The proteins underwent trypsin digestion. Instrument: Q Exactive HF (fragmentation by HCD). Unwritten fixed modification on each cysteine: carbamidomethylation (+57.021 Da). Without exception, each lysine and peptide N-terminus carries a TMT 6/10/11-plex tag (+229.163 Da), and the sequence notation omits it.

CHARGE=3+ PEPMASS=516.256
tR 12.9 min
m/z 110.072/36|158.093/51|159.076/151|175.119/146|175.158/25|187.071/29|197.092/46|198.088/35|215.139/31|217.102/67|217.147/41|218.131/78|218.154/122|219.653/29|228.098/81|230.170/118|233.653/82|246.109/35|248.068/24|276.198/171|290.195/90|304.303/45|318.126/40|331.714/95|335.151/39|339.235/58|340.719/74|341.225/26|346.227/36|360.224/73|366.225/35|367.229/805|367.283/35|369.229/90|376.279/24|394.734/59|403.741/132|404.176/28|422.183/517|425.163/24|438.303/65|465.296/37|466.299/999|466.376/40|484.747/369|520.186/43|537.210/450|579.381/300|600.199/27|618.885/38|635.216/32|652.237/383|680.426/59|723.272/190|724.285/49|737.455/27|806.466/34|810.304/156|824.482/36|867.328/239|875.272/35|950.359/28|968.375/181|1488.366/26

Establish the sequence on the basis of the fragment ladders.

Precursor neutral mass is 1545.746 Da (m/z 516.256, charge state 3+).

y ions, from the C-terminus, starting at water plus a proton (19.018):
y1 175.119: +156.101 = R
y2 335.151: +160.032 = C(+57.02)
y3 422.183: +87.032 = S
y4 537.210: +115.027 = perhaps D
y5 652.237: +115.027 = D
y6 723.272: +71.035 = A
y7 810.304: +87.032 = S
y8 867.328: +57.024 = G
y9 968.375: +101.047 = T
From the last y ion up to MH+: 578.38 = residues left unassigned

Series: b; read from: N-terminus; start: a proton (1.007):
b1 367.229: +366.222 = H with the terminal +229.16
b2 466.299: +99.070 = V
b3 579.381: +113.082 = L/I
b4 680.426: +101.045 = T
b5 737.455: +57.029 = G
b6 824.482: +87.027 = S

Putting the steps together: HVLTGSAD[115.027]SCR. This is not a full sequence. Any L could be I.

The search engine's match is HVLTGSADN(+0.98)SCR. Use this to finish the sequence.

115.027 = N(+0.98) (calculated 115.027)
The whole peptide comes to 1545.741 Da, against 1545.746 measured.

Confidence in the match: secure
Ion assignments: 466.299 b2 | 367.229 b1 | 422.183 y3 | 537.210 y4 | 652.237 y5 | 579.381 b3 | 867.328 y8 | 723.272 y6 | 968.375 y9 | 810.304 y7 | 159.076 int(TG) | 175.119 y1 | 403.741 b6-H2O²⁺ | 230.170 whole tag | 331.714 b4-H2O²⁺ | 369.229 b5²⁺ | 290.195 b3²⁺ | 233.653 b2²⁺ | 228.098 int(TGS-H2O) | 340.719 b4²⁺ | 360.224 b5-H2O²⁺ | 438.303 a2 | 680.426 b4 | 339.235 a1 | 158.093 y1-NH3 | 520.186 y4-NH3 | 318.126 y2-NH3 | 335.151 y2 | 110.072 H immonium | 824.482 b6 | 246.109 int(TGS) | 806.466 b6-H2O | 635.216 y5-NH3 | 215.139 int(LT) | 187.071 int(AD) | 404.176 y3-H2O | 950.359 y9-H2O | 737.455 b5 | 425.163 y8-H2O²⁺ | 248.068 int(SC)